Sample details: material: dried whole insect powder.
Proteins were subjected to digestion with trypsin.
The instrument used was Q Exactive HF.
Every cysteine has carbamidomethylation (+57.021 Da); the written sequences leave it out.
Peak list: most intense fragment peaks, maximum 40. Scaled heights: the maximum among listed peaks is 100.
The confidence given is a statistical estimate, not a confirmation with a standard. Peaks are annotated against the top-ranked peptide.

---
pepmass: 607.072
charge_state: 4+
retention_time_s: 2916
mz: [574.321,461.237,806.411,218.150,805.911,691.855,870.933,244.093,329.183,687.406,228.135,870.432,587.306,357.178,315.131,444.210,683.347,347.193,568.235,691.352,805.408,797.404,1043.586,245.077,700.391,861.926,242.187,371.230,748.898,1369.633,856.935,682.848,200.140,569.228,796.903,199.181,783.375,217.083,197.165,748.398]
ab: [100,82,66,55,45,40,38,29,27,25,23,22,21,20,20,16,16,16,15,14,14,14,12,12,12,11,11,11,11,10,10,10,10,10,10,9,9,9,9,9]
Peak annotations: y2 = 218.150 | y3 = 347.193 | y4 = 461.237 | y5 = 574.321 | y6 = 687.406 | b2 = 242.187 | b3 = 371.230 | b5 = 587.306 | b6 = 700.391 | b12(2+) = 691.352 | b14(2+) = 805.408 | y2-H2O = 200.140 | y3-H2O = 329.183 | y4-NH3 = 444.210 | b14-NH3(2+) = 796.903 | int. ES = 217.083 | int. LN = 228.135 | int. NE = 244.093 | int. DE = 245.077 | int. NEA = 315.131 | int. LNE = 357.178 | b14-NH3(2+) M+1 = 797.404
Putative IDs:
1) KLESELQTLHSDLDELLNEAK [very high]
Modified residues: none
Formula: C104H173N27O39
Monoisotopic mass: 2424.2384 Da
Share of listed intensity explained: 61%
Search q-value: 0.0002
Measured neutral mass: 2424.259 Da
Residues whose order the peaks leave open: K1-L2, S4-E5, Q7-D12, L13-D14, A20-K21